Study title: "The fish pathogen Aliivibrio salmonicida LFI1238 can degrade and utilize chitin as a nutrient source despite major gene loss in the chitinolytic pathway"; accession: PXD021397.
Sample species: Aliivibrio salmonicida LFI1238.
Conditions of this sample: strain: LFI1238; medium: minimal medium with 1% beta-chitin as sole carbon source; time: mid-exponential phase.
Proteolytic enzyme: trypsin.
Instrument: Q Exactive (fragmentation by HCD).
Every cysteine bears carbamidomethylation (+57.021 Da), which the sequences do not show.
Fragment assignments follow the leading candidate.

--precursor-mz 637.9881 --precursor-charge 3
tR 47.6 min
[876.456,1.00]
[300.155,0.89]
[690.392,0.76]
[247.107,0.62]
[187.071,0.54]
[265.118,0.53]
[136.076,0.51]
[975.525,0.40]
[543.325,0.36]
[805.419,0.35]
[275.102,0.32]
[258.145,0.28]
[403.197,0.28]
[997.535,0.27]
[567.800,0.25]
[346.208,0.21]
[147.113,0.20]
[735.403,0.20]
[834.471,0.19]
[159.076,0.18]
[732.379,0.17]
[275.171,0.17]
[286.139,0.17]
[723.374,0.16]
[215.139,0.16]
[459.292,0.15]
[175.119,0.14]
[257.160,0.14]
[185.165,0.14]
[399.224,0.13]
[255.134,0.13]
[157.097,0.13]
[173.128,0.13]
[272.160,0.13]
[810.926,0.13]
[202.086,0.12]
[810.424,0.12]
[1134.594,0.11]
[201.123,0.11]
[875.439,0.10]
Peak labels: y(1) +K 147.113; y(2) +Q 275.171; y(3) +A 346.208; y(4) +L 459.292; y(6) +FE 735.403; y(7) +V 834.471; y(8) +Y 997.535; y(9) +H 1134.594; y(9)^2 567.800; y(12)^2 +ESL 732.379; y(14)^2 +GV 810.424; y(2)-H2O 257.160; y(2)-NH3 258.145; y(12)-H2O^2 723.374; b(2)-H2O 275.102; a(2) 265.118; internal GVE 286.139; Y immonium 136.076; y(14)^2 13C 810.926
Ranking:
- EYGVESLHYVFELAQK [0.99]
Calculated monoisotopic mass: 1910.9414 Da
Error: +0.5 ppm
Intensity explained: 39%
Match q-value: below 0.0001
Taxon: Aliivibrio salmonicida
Further peaks fit a co-eluting peptide: DALVADFPGLTR, 2+, precursor 637.84. Ions: y(1) 175.119; b(2) 187.071; b(3) 300.155; b(4) 399.224; y(5) 543.325; y(6) 690.392; y(7) 805.419; y(8) 876.456; y(9) 975.525